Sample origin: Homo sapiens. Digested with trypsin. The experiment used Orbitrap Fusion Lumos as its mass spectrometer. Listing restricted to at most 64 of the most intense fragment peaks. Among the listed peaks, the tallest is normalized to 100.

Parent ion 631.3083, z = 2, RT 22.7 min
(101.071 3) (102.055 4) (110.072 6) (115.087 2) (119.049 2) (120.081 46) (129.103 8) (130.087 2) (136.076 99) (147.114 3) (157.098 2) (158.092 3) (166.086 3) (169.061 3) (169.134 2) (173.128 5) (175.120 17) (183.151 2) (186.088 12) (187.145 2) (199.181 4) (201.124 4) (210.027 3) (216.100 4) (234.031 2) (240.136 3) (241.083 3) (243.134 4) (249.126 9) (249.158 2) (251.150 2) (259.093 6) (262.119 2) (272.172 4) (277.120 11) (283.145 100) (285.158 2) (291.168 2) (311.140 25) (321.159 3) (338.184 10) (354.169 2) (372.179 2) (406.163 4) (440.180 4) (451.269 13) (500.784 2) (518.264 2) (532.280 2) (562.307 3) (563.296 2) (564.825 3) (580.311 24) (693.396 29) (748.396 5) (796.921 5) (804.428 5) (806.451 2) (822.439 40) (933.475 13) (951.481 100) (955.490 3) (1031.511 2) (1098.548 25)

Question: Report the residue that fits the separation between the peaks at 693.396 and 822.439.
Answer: A difference of 129.043 is observed; it matches glutamate (E), residue mass 129.043.

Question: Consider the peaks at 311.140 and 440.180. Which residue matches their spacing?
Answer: The separation is 129.040, consistent with glutamate (E) at residue mass 129.043.

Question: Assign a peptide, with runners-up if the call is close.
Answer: YFEELELYR
Certainty: firm, 99%

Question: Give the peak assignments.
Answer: 102.055 immonium E | 120.081 immonium F | 136.076 immonium Y | 158.092 y1-NH3+ | 175.120 y1+ | 241.083 int EE-H2O | 243.134 int EL | 249.126 int FE-CO | 259.093 int EE | 277.120 int FE | 283.145 a2+ | 311.140 b2+ | 321.159 y2-NH3+ | 338.184 y2+ | 354.169 int EEL-H2O | 372.179 int EEL | 406.163 int FEE | 440.180 b3+ | 451.269 y3+ | 580.311 y4+ | 693.396 y5+ | 804.428 y6-H2O+ | 822.439 y6+ | 933.475 y7-H2O+ | 951.481 y7+ | 1098.548 y8+

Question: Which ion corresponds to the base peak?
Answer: What appears at m/z 283.145 is a2+, namely the first 2 residues (YF), charge 1+, minus CO.

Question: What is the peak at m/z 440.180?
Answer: The signal at m/z 440.180 is annotated b3+: the first 3 residues (YFE), charge 1+.

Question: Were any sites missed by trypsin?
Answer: None were missed.